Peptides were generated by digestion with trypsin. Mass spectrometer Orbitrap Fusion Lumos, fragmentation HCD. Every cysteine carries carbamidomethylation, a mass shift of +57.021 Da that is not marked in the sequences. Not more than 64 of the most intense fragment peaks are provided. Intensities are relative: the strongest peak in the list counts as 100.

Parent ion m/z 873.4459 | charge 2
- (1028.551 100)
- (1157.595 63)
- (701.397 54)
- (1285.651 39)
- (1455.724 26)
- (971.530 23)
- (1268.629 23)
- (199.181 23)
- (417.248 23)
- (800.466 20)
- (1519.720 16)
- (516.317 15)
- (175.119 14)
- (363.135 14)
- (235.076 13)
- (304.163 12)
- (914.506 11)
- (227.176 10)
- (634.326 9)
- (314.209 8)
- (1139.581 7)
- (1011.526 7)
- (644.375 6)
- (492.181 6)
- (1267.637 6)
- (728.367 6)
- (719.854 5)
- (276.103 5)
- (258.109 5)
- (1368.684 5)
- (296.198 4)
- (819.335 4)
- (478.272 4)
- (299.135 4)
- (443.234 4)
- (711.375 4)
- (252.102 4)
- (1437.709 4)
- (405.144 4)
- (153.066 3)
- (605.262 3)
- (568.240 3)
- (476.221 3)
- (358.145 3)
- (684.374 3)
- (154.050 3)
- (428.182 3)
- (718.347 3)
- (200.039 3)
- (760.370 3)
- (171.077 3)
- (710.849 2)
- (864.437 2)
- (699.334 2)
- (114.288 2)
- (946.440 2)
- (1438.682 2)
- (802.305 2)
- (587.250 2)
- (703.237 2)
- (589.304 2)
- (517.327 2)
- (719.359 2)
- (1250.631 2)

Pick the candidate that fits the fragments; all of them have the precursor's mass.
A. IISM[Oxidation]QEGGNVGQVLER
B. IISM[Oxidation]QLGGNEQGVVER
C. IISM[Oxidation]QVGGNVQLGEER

The peptide is IISM[Oxidation]QEGGNVGQVLER (A). Matches (b and y ions) = 19 for A, 9 for B and 9 for C.

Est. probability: 0.99
Annotation: 175.119 = y(1) | 199.181 = a(2) | 227.176 = b(2) | 235.076 = int(SM[Oxidation]) | 258.109 = int(QE) | 276.103 = int(M[Oxidation]Q) | 296.198 = b(3)-H2O | 304.163 = y(2) | 314.209 = b(3) | 363.135 = int(SM[Oxidation]Q) | 405.144 = int(M[Oxidation]QE) | 417.248 = y(3) | 443.234 = b(4)-H2O | 476.221 = int(ISM[Oxidation]Q) | 492.181 = int(SM[Oxidation]QE) | 516.317 = y(4) | 589.304 = b(5) | 634.326 = y(12)-H2O++ | 644.375 = y(5) | 684.374 = y(6)-NH3 | 701.397 = y(6) | 711.375 = b(7)-CH4SO | 718.347 = b(6) | 728.367 = y(14)-CH4SO++ | 760.370 = y(14)++ | 800.466 = y(7) | 864.437 = precursor-H2O++ | 914.506 = y(8) | 946.440 = b(9) | 971.530 = y(9) | 1011.526 = y(10)-NH3 | 1028.551 = y(10) | 1139.581 = y(11)-H2O | 1157.595 = y(11) | 1267.637 = y(12)-H2O | 1268.629 = y(12)-NH3 | 1285.651 = y(12) | 1368.684 = y(13)-CH4SO | 1455.724 = y(14)-CH4SO | 1519.720 = y(14)